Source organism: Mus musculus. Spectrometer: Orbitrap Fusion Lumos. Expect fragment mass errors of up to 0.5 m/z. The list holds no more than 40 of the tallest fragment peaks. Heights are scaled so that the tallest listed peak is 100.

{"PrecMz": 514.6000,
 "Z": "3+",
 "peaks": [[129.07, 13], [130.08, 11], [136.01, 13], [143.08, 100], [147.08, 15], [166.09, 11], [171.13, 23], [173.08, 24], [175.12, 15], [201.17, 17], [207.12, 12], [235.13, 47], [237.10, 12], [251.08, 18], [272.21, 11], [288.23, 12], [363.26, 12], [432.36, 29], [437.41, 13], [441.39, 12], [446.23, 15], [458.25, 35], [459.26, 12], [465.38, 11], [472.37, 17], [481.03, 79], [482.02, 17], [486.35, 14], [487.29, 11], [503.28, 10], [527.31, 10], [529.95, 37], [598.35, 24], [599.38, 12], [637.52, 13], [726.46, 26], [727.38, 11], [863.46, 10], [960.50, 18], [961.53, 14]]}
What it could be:
#1 GILSLPHQAS[+79.9663]PVSR | 99%
Mods: phosphorylation on S10
Chemical formula: C64H109N20O22P
Intensity explained: 56%
Bonds covered: 4 of 13
From protein: E3 SUMO-protein ligase PIAS1 (Pias1, O88907)
Location: 494-507
Species: Mus musculus
What each peak is: a2+ at 143.08, b2+ at 171.13, y1+ at 175.12, y8-H3PO4++ at 432.36, y4+ at 458.25, y8-H2O++ at 472.37, y8++ or y9-H3PO4++ at 481.03, y5-H3PO4+ at 527.31, y9++ at 529.95, y6-H3PO4+ at 598.35, y6-H3PO4+ 13C at 599.38, y12-H3PO4++ at 637.52, y7-H3PO4+ at 726.46, y7-H3PO4+ 13C at 727.38, y8-H3PO4+ at 863.46, y9-H3PO4+ at 960.50